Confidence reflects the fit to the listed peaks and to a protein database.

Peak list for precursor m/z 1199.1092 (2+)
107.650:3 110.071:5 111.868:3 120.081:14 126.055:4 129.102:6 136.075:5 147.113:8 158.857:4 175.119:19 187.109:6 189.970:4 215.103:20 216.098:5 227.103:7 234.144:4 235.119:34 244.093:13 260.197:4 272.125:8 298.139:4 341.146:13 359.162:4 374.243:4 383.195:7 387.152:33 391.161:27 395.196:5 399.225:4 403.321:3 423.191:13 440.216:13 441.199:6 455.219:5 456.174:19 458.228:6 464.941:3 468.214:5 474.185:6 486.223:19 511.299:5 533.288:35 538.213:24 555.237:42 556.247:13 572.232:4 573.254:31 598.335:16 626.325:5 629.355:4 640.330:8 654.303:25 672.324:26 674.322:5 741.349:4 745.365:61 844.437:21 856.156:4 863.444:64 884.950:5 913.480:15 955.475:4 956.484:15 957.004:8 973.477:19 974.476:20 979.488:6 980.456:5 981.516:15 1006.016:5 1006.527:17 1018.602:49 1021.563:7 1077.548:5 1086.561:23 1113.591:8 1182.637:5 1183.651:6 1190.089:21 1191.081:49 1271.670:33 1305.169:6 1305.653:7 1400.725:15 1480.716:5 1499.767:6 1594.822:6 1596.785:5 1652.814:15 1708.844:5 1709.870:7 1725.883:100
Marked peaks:
- y1 +R, 175.119
- y4 +MNI, 533.288
- y6 +PD, 745.365
- y7 +V, 844.437
- y8 +E, 973.477
- y9 +L, 1086.561
- y11 +GK, 1271.670
- y12 +E, 1400.725
- y13 +V, 1499.767
- y15 +PE, 1725.883
- y15++, 863.444
- y17++ +SV, 956.484
- y18++ +V, 1006.016
- b3 +GDV, 272.125
- b4 +D, 387.152
- b5 +V, 486.223
- b6 +S, 573.254
- b7 +V, 672.324
- b16, 1652.814
- y8-H2O, 955.475
- y15-NH3, 1708.844
- b5-H2O, 468.214
- b6-H2O, 555.237
- b7-H2O, 654.303
- b10-H2O, 979.488
- a5, 458.228
- parent-H2O++, 1190.089
- internal VS, 187.109
- internal DV, 215.103
- internal PE, 227.103
- internal EVPD, 441.199
- internal PEVEGK, 640.330
- y8 isotope, 974.476
Rank 1: GDVDVSVPEVEGKLEVPDMNIR, 99%
Calculated monoisotopic mass: 2396.1893 Da
Mass error: +6.0 ppm
Protein's organism: Homo sapiens
Observed mass: 2396.204 Da
Order not fixed by the main ion series: G1-V3, P8-E9, G12-K13, P17-D18, M19-I21

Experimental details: The biological material was derived from Homo sapiens. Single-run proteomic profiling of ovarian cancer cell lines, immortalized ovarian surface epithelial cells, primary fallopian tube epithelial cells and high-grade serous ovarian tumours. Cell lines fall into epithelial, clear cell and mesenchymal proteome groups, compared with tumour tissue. Sample conditions: material: cell line; strain: DOV13. Digested with trypsin. Which fragmentation method? HCD.